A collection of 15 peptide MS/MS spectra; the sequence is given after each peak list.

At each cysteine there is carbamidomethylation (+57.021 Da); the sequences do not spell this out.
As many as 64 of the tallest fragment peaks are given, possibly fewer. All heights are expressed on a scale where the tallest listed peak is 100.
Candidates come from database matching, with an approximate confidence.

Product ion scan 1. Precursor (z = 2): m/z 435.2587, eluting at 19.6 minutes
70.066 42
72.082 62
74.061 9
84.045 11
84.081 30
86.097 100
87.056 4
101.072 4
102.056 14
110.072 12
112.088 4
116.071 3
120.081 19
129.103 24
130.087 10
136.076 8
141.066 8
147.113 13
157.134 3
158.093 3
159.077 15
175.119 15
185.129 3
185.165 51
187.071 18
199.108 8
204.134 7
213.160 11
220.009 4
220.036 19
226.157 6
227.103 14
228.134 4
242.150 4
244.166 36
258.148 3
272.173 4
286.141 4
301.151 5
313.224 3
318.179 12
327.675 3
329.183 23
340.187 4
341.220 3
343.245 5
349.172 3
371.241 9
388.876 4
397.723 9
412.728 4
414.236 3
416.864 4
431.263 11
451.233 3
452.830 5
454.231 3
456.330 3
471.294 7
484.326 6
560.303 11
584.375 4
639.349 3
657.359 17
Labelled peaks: 147.113 -> y1+ +K | 204.134 -> y2+ +G | 318.179 -> y3+ +N | 431.263 -> y4+ +L | 560.303 -> y5+ +E | 657.359 -> y6+ +P | 329.183 -> y6++ | 213.160 -> b2+ +VL | 129.103 -> y1-H2O+ | 130.087 -> y1-NH3+ | 301.151 -> y3-NH3+ | 414.236 -> y4-NH3+ | 639.349 -> y6-H2O+ | 185.165 -> a2+ | 199.108 -> internal PE-CO | 227.103 -> internal PE | 228.134 -> internal LN | 340.187 -> internal LPE | 454.231 -> internal PELN | 70.066 -> imm. P | 72.082 -> imm. V | 84.045 -> imm. E-H2O | 84.081 -> imm. K-NH3 | 86.097 -> imm. L/I | 87.056 -> imm. N | 102.056 -> imm. E
Match: VLPELNGK
Conf.: probable
Runners-up: GEVLAGVPK (unlikely)
More than one peptide fits the precursor and some of the fragments.
Elemental formula: C39H68N10O12
Precursor mass error: +1.2 ppm
Intensity explained: 64%

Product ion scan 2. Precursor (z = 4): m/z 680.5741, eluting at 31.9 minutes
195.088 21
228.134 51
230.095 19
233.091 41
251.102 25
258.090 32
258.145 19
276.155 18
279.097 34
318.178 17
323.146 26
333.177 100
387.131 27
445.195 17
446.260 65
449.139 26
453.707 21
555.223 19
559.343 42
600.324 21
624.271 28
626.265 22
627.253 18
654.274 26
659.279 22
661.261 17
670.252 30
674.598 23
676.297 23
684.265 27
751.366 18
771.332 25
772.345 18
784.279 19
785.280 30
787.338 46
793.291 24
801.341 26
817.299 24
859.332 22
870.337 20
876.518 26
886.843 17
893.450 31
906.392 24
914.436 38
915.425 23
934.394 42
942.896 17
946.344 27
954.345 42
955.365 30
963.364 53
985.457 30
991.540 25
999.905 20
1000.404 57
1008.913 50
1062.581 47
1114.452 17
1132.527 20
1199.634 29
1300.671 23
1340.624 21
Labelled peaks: 276.155 -> y2+ +EK | 333.177 -> y3+ +G | 446.260 -> y4+ +I | 559.343 -> y5+ +L | 876.518 -> y8+ +GFL | 991.540 -> y9+ +D | 1062.581 -> y10+ +A | 1199.634 -> y11+ +H | 600.324 -> y11++ | 1300.671 -> y12+ +T | 893.450 -> y16++ | 279.097 -> b2+ +YD | 659.279 -> b6+ | 787.338 -> b7+ +Q | 934.394 -> b8+ +F | 258.145 -> y2-H2O+ | 251.102 -> a2+ | 318.178 -> internal GFL | 323.146 -> internal HGQ | 387.131 -> internal PCE
Match: YDSVHGQFPCEVTHADGFLLIGEK
Conf.: confident
Runners-up: none in contention
Elemental formula: C122H179N31O38S
Precursor mass error: -2.8 ppm
Intensity explained: 37%

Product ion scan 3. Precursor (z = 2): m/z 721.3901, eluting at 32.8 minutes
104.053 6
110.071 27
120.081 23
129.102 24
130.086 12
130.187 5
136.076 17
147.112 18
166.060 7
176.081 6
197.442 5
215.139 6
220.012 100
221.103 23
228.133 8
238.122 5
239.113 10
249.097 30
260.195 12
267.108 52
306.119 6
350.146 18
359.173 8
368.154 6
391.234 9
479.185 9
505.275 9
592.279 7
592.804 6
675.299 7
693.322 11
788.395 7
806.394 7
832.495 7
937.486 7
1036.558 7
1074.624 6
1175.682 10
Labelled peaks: 147.112 -> y1+ +K | 260.195 -> y2+ +L | 391.234 -> y3+ +M | 505.275 -> y4+ +N | 832.495 -> y7+ +TIL | 1074.624 -> y9+ +EI | 1175.682 -> y10+ +T | 267.108 -> b2+ +EH | 368.154 -> b3+ +T | 937.486 -> b8+ | 129.102 -> y1-H2O+ | 130.086 -> y1-NH3+ | 249.097 -> b2-H2O+ | 350.146 -> b3-H2O+ | 479.185 -> b4-H2O+ | 592.279 -> b5-H2O+ | 693.322 -> b6-H2O+ | 806.394 -> b7-H2O+ | 239.113 -> a2+ | 215.139 -> internal IT | 228.133 -> internal LN | 359.173 -> internal LNM | 104.053 -> imm. M | 110.071 -> imm. H
Match: EHTEITILNMLK
Conf.: confident
Runners-up: none in contention
Elemental formula: C63H108N16O20S
Precursor mass error: +0.7 ppm
Intensity explained: 59%

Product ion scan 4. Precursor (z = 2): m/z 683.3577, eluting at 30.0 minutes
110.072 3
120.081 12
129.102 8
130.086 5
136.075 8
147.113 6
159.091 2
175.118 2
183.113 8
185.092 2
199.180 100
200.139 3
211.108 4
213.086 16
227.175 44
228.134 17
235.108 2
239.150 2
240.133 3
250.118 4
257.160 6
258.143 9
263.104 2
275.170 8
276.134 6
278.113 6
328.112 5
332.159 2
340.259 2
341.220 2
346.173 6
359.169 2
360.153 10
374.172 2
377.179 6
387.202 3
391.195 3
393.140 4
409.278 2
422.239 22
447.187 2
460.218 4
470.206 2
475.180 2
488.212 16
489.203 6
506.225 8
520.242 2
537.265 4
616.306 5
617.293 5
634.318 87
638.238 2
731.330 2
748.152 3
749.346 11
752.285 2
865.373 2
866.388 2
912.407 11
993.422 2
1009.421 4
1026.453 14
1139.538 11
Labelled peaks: 147.113 -> y1+ +K | 275.170 -> y2+ +Q | 422.239 -> y3+ +F | 537.265 -> y4+ +D | 634.318 -> y5+ +P | 749.346 -> y6+ +D | 912.407 -> y7+ +Y | 1026.453 -> y8+ +N | 1139.538 -> y9+ +L | 227.175 -> b2+ +LI | 340.259 -> b3+ +L | 129.102 -> y1-H2O+ | 130.086 -> y1-NH3+ | 257.160 -> y2-H2O+ | 258.143 -> y2-NH3+ | 520.242 -> y4-NH3+ | 616.306 -> y5-H2O+ | 617.293 -> y5-NH3+ | 731.330 -> y6-H2O+ | 1009.421 -> y8-NH3+ | 199.180 -> a2+ | 185.092 -> internal DP-CO | 200.139 -> internal LN-CO | 213.086 -> internal DP | 228.134 -> internal LN | 235.108 -> internal DF-CO | 250.118 -> internal NY-CO | 263.104 -> internal DF | 276.134 -> internal FQ | 278.113 -> internal NY | 328.112 -> internal DPD | 341.220 -> internal ILN | 360.153 -> internal PDF | 391.195 -> internal LNY | 393.140 -> internal NYD | 475.180 -> internal DPDF | 488.212 -> internal PDFQ | 506.225 -> internal LNYD | 120.081 -> imm. F | 136.075 -> imm. Y
Match: LILNYDPDFQK
Conf.: confident
Runners-up: none in contention
Elemental formula: C64H96N14O19
Precursor mass error: +2.4 ppm
Intensity explained: 87%

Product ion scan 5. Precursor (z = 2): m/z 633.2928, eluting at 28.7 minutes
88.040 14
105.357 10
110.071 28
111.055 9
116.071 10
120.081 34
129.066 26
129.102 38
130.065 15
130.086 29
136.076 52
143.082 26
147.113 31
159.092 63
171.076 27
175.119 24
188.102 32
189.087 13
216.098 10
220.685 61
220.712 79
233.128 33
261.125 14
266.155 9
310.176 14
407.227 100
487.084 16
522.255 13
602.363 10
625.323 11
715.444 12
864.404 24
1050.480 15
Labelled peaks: 147.113 -> y1+ +K | 310.176 -> y2+ +Y | 407.227 -> y3+ +P | 522.255 -> y4+ +D | 864.404 -> y7+ +DNL | 1050.480 -> y8+ +W | 216.098 -> b2+ +NT | 129.102 -> y1-H2O+ | 130.086 -> y1-NH3+ | 188.102 -> a2+ | 233.128 -> internal PY-CO | 261.125 -> internal PY | 88.040 -> imm. D | 136.076 -> imm. Y | 159.092 -> imm. W
Match: NTWDNLDPYK
Conf.: confident
Runners-up: none in contention
Elemental formula: C57H80N14O19
Precursor mass error: -1.1 ppm
Intensity explained: 54%

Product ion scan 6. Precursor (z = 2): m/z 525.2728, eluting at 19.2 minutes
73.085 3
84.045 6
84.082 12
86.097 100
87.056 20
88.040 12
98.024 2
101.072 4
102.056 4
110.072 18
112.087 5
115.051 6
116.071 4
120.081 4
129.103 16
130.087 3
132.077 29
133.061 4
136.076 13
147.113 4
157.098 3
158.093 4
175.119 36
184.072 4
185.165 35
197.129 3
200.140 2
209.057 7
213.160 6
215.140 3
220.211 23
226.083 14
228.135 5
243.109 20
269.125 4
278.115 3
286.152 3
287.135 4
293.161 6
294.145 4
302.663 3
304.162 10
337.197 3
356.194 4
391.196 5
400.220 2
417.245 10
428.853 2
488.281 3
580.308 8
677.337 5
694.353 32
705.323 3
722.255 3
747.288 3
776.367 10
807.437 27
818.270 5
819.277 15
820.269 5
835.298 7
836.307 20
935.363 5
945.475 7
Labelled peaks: 175.119 -> y1+ +R | 304.162 -> y2+ +E | 417.245 -> y3+ +I | 580.308 -> y4+ +Y | 694.353 -> y5+ +N | 807.437 -> y6+ +I | 243.109 -> b2+ +NQ | 356.194 -> b3+ +I | 158.093 -> y1-NH3+ | 286.152 -> y2-H2O+ | 287.135 -> y2-NH3+ | 400.220 -> y3-NH3+ | 226.083 -> b2-NH3+ | 87.056 -> a1+ | 200.140 -> internal IN-CO | 228.135 -> internal IN | 278.115 -> internal NY | 391.196 -> internal INY | 84.045 -> imm. E-H2O | 86.097 -> imm. L/I | 101.072 -> imm. Q | 102.056 -> imm. E | 112.087 -> imm. R-NH3 | 136.076 -> imm. Y
Match: NQINYIER
Conf.: confident
Runners-up: none in contention
Elemental formula: C45H72N14O15
Precursor mass error: +0.8 ppm
Intensity explained: 52%

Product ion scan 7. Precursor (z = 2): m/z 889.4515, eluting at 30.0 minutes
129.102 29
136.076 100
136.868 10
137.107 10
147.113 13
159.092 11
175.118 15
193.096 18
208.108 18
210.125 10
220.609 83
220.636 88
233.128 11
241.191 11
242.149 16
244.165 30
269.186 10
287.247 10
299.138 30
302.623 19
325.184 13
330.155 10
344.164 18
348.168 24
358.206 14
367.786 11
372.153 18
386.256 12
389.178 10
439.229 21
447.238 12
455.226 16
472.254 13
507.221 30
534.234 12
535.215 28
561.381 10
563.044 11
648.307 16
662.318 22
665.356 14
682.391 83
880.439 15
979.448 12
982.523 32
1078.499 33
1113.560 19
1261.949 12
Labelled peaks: 147.113 -> y1+ +K | 244.165 -> y2+ +P | 358.206 -> y3+ +N | 472.254 -> y4+ +N | 682.391 -> y6+ +PL | 982.523 -> y9+ +SNV | 1113.560 -> y10+ +M | 389.178 -> b3+ +QPY | 129.102 -> y1-H2O+ | 455.226 -> y4-NH3+ | 665.356 -> y6-NH3+ | 208.108 -> b2-H2O+ | 372.153 -> b3-NH3+ | 534.234 -> b4-H2O+ | 535.215 -> b4-NH3+ | 648.307 -> b5-NH3+ | 979.448 -> b8-H2O+ | 1078.499 -> b9-H2O+ | 880.439 -> parent-H2O++ | 325.184 -> internal PLN | 439.229 -> internal PLNN | 136.076 -> imm. Y
Match: QPYYLMSNVPLNNPK
Conf.: confident
Runners-up: none in contention
Elemental formula: C81H124N20O23S
Precursor mass error: +0.9 ppm
Intensity explained: 52%

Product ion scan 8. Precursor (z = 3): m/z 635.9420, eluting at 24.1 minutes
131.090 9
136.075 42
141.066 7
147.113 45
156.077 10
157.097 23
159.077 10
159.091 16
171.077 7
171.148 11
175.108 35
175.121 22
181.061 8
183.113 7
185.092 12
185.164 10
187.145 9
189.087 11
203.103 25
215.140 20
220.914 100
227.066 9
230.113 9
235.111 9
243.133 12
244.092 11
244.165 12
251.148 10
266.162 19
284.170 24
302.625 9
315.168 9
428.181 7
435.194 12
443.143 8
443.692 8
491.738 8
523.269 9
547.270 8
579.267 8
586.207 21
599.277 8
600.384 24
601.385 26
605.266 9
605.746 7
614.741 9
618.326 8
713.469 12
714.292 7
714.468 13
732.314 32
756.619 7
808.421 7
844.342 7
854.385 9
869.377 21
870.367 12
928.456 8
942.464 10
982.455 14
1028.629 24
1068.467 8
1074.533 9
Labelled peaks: 147.113 -> y1+ +K | 284.170 -> y2+ +H | 732.314 -> y6+ | 869.377 -> y7+ +H | 435.194 -> y7++ | 982.455 -> y8+ +L | 491.738 -> y8++ | 203.103 -> b2+ +TT | 266.162 -> y2-H2O+ | 714.292 -> y6-H2O+ | 185.092 -> b2-H2O+ | 428.181 -> b4-H2O+ | 175.108 -> a2+
Match: TTQDTDFDLHGMMEHK
Conf.: probable
Runners-up: none in contention
Elemental formula: C79H120N22O29S2
Precursor mass error: +0.5 ppm
Intensity explained: 28%

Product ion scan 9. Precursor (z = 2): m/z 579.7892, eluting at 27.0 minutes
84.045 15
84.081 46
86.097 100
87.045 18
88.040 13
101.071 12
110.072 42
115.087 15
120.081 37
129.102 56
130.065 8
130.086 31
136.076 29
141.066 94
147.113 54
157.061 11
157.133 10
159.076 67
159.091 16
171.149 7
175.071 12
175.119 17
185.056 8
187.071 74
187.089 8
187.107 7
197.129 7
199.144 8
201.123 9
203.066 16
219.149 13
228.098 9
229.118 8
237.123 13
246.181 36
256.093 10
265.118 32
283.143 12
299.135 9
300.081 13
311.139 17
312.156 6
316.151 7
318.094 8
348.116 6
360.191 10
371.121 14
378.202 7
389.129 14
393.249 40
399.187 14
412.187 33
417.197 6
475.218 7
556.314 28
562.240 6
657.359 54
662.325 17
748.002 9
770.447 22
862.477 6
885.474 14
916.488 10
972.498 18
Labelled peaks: 147.113 -> y1+ +K | 246.181 -> y2+ +V | 393.249 -> y3+ +F | 556.314 -> y4+ +Y | 657.359 -> y5+ +T | 770.447 -> y6+ +I | 885.474 -> y7+ +D | 972.498 -> y8+ +S | 187.071 -> b2+ +AD | 389.129 -> b4+ +SD | 129.102 -> y1-H2O+ | 130.086 -> y1-NH3+ | 256.093 -> b3-H2O+ | 371.121 -> b4-H2O+ | 159.076 -> a2+ | 175.071 -> internal DS-CO | 185.056 -> internal DS-H2O | 201.123 -> internal DI-CO | 203.066 -> internal DS | 229.118 -> internal DI | 237.123 -> internal TY-CO | 265.118 -> internal TY | 283.143 -> internal YF-CO | 300.081 -> internal DSD-H2O | 311.139 -> internal YF | 316.151 -> internal SDI | 318.094 -> internal DSD | 360.191 -> internal ITY-H2O | 378.202 -> internal ITY | 412.187 -> internal TYF | 417.197 -> internal SDIT | 84.081 -> imm. K-NH3 | 86.097 -> imm. L/I | 88.040 -> imm. D | 120.081 -> imm. F | 136.076 -> imm. Y
Match: ADSDITYFVK
Conf.: confident
Runners-up: none in contention
Elemental formula: C53H79N11O18
Precursor mass error: +2.9 ppm
Intensity explained: 71%

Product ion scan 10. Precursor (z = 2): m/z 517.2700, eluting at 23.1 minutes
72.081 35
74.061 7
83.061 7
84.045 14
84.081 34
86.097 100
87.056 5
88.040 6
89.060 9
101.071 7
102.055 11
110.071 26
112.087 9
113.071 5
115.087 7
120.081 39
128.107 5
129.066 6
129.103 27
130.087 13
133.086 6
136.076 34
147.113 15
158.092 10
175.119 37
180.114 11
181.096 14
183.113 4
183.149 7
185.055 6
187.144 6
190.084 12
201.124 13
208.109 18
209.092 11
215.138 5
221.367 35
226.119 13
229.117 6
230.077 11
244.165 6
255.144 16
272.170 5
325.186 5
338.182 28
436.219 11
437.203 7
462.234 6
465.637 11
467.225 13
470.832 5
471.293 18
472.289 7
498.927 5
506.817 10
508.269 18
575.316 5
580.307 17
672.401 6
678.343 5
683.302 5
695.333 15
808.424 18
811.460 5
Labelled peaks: 175.119 -> y1+ +R | 338.182 -> y2+ +Y | 467.225 -> y3+ +E | 580.307 -> y4+ +I | 695.333 -> y5+ +D | 808.424 -> y6+ +L | 226.119 -> b2+ +QP | 158.092 -> y1-NH3+ | 208.109 -> b2-H2O+ | 209.092 -> b2-NH3+ | 436.219 -> b4-H2O+ | 437.203 -> b4-NH3+ | 678.343 -> b6-H2O+ | 101.071 -> a1+ | 508.269 -> parent-H2O++ | 201.124 -> internal LD-CO | 229.117 -> internal LD | 84.045 -> imm. E-H2O | 86.097 -> imm. L/I | 88.040 -> imm. D | 102.055 -> imm. E | 112.087 -> imm. R-NH3 | 136.076 -> imm. Y
Match: QPLDIEYR
Conf.: confident
Runners-up: none in contention
Elemental formula: C46H72N12O15
Precursor mass error: +1.4 ppm
Intensity explained: 47%

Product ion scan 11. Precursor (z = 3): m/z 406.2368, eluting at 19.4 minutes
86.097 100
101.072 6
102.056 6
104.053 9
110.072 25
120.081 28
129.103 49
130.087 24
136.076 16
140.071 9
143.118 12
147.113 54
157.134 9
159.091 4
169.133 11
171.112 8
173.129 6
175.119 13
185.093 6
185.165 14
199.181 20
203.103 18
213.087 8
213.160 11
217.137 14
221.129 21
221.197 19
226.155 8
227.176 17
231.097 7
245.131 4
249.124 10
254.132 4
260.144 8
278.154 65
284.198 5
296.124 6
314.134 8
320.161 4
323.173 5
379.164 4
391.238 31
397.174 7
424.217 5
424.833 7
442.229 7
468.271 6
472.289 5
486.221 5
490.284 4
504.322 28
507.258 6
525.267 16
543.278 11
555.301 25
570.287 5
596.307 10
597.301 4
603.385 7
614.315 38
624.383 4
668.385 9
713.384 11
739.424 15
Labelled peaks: 147.113 -> y1+ +K | 278.154 -> y2+ +M | 391.238 -> y3+ +I | 504.322 -> y4+ +I | 603.385 -> y5+ +V | 226.155 -> b2+ +KP | 442.229 -> b4+ +DT | 543.278 -> b5+ +T | 614.315 -> b6+ +A | 713.384 -> b7+ +V | 129.103 -> y1-H2O+ | 130.087 -> y1-NH3+ | 260.144 -> y2-H2O+ | 323.173 -> b3-H2O+ | 424.217 -> b4-H2O+ | 525.267 -> b5-H2O+ | 596.307 -> b6-H2O+ | 143.118 -> internal AV-CO | 171.112 -> internal AV | 185.093 -> internal PD-CO | 185.165 -> internal VI-CO | 199.181 -> internal II-CO | 203.103 -> internal TT | 213.087 -> internal PD | 213.160 -> internal VI | 217.137 -> internal IM-CO | 227.176 -> internal II | 245.131 -> internal IM | 284.198 -> internal AVI | 296.124 -> internal PDT-H2O | 314.134 -> internal PDT | 486.221 -> internal PDTTA | 86.097 -> imm. L/I | 104.053 -> imm. M
Match: KPDTTAVIIMK
Conf.: confident
Runners-up: none in contention
Elemental formula: C54H97N13O16S
Precursor mass error: -0.9 ppm
Intensity explained: 68%

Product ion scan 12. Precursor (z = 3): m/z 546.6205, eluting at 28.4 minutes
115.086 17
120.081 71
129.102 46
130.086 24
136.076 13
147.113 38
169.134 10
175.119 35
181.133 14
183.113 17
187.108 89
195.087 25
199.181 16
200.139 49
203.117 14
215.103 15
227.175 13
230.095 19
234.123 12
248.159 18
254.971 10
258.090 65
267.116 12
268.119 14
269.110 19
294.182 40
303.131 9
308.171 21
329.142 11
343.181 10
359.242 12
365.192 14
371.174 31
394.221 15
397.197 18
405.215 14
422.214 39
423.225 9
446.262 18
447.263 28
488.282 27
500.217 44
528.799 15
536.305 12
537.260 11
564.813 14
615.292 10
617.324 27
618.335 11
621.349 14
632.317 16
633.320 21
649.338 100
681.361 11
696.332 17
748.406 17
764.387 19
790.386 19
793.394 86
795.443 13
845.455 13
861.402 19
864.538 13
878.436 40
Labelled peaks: 147.113 -> y1+ +K | 294.182 -> y2+ +F | 423.225 -> y3+ +E | 536.305 -> y4+ +I | 696.332 -> y5+ +C | 793.394 -> y6+ +P | 397.197 -> y6++ | 422.214 -> b4+ | 649.338 -> b7+ +IGG | 845.455 -> b9+ +PV | 129.102 -> y1-H2O+ | 130.086 -> y1-NH3+ | 405.215 -> y3-H2O+ | 632.317 -> b7-NH3+ | 365.192 -> b8-NH3++ | 200.139 -> a2+ | 394.221 -> a4+ | 621.349 -> a7+ | 308.171 -> internal IGH | 371.174 -> internal PCI | 500.217 -> internal PCIE | 120.081 -> imm. F
Match: NIGHIGGPVPCIEFK
Conf.: confident
Runners-up: none in contention
Elemental formula: C74H116N20O20S
Precursor mass error: +0.1 ppm
Intensity explained: 47%

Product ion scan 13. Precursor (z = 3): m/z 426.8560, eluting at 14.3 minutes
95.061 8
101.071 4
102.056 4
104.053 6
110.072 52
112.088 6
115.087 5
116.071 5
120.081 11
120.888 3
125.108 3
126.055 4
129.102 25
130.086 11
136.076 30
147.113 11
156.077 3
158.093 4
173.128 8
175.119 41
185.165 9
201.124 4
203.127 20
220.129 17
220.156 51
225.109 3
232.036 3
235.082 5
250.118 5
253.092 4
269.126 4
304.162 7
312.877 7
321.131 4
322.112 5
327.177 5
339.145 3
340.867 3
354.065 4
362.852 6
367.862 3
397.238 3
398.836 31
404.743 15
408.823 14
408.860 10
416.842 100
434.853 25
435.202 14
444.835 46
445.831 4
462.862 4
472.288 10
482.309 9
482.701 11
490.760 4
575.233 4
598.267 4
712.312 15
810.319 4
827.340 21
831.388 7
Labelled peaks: 175.119 -> y1+ +R | 304.162 -> y2+ +E | 435.202 -> y3+ +M | 598.267 -> y4+ +Y | 712.312 -> y5+ +N | 827.340 -> y6+ +D | 482.701 -> y7++ +H | 201.124 -> b2+ +LS | 158.093 -> y1-NH3+ | 173.128 -> a2+ | 321.131 -> internal SNH-H2O | 339.145 -> internal SNH | 102.056 -> imm. E | 104.053 -> imm. M | 110.072 -> imm. H | 112.088 -> imm. R-NH3 | 136.076 -> imm. Y
Match: LSNHDNYMER
Conf.: confident
Runners-up: none in contention
Elemental formula: C52H79N17O19S
Precursor mass error: +0.2 ppm
Intensity explained: 30%

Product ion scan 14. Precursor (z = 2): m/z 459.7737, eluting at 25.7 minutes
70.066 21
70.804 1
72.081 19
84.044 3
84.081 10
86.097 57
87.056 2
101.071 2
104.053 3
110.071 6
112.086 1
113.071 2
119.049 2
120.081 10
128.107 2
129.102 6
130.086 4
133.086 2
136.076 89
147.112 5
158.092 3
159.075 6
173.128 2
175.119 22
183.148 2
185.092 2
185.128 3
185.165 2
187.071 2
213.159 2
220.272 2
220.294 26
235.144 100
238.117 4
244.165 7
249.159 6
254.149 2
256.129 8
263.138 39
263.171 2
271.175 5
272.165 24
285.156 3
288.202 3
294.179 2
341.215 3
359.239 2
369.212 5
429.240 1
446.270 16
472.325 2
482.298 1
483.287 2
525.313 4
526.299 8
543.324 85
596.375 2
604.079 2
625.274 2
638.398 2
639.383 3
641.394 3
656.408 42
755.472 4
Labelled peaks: 175.119 -> y1+ +R | 288.202 -> y2+ +L | 359.239 -> y3+ +A | 446.270 -> y4+ +S | 543.324 -> y5+ +P | 272.165 -> y5++ | 656.408 -> y6+ +L | 755.472 -> y7+ +V | 263.138 -> b2+ +YV | 158.092 -> y1-NH3+ | 271.175 -> y2-NH3+ | 429.240 -> y4-NH3+ | 525.313 -> y5-H2O+ | 526.299 -> y5-NH3+ | 638.398 -> y6-H2O+ | 639.383 -> y6-NH3+ | 235.144 -> a2+ | 159.075 -> internal SA | 185.092 -> internal PS | 185.128 -> internal AL | 185.165 -> internal VL-CO | 213.159 -> internal VL | 238.117 -> internal PSA-H2O | 256.129 -> internal PSA | 369.212 -> internal LPSA | 70.066 -> imm. P | 72.081 -> imm. V | 86.097 -> imm. L/I | 112.086 -> imm. R-NH3 | 136.076 -> imm. Y
Match: YVLPSALR
Conf.: confident
Runners-up: none in contention
Elemental formula: C43H71N11O11
Precursor mass error: -0.7 ppm
Intensity explained: 82%

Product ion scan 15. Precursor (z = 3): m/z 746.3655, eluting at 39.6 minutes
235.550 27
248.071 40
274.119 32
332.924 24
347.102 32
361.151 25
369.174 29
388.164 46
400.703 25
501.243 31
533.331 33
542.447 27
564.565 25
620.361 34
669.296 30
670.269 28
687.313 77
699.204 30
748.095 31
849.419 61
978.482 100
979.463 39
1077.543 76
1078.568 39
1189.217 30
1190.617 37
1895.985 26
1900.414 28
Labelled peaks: 533.331 -> y5+ | 620.361 -> y6+ +S | 849.419 -> y8+ +DN | 978.482 -> y9+ +E | 1077.543 -> y10+ +V | 1190.617 -> y11+ +I | 347.102 -> b3+ +GEC | 687.313 -> b6+ +INL | 669.296 -> b6-H2O+ | 248.071 -> internal SC | 388.164 -> internal CIN
Match: GECINLISCIVEDNSSSLVK
Conf.: probable
Runners-up: none in contention
Elemental formula: C92H157N25O35S2
Precursor mass error: +1.4 ppm
Intensity explained: 53%

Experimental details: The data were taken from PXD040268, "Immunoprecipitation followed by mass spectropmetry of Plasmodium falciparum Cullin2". Sample source (organism): Plasmodium falciparum 3D7. Saponin-isolated parasites lysed in NP-40 buffer, anti-HA immunoprecipitation with protein A/G beads, SDS elution, in-gel stacking, trypsin digestion; LC-MS/MS on Q Exactive HF with HCD fragmentation. Recorded for this sample: material: asexual blood-stage parasites (saponin-isolated); genotype: PfCullin-2-cDDHA knock-in (HA-tagged); treatment: bait PfCullin-2-HA; extract: anti-HA immunoprecipitate. Digestion was done with trypsin. Instrument: Q Exactive HF; fragmentation: HCD.